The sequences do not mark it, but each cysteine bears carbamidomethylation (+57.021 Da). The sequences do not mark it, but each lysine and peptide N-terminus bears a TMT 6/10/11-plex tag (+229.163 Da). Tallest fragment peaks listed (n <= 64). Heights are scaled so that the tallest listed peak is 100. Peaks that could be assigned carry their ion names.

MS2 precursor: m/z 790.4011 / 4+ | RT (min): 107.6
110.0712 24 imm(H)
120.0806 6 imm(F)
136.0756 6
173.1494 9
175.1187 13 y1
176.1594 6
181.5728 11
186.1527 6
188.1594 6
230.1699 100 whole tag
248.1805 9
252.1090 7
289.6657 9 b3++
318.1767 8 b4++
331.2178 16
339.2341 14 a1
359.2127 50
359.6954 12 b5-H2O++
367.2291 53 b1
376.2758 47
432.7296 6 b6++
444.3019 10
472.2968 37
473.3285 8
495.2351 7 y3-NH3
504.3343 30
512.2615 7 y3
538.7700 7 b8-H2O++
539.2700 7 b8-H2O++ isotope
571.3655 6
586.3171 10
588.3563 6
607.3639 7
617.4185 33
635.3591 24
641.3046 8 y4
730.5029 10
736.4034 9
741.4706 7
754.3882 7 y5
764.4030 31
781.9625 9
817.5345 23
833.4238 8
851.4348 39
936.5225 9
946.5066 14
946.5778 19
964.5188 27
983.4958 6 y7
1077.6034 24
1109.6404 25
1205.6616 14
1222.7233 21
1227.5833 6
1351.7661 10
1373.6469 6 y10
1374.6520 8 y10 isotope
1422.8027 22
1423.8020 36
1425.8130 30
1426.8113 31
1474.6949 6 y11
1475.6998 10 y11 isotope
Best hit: HPNGTQETILLNHTFNETQIEW(+3.99)FR
Match confidence: 90%
Molecular formula: C138[13C]4H213N38[15N]O43; Precursor mass error: -1.0 ppm; Explained intensity: 30%; Bonds covered: 11 of 23; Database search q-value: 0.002; Protein match: Aconitate hydratase, mitochondrial (Aco2, Q99KI0); Protein positions: 744-767; Organism: Mus musculus; Observed mass: 3157.575 Da

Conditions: Species of origin: Mus musculus. Protease for the digest: trypsin. Acquisition details: instrument Orbitrap Eclipse, fragmentation HCD.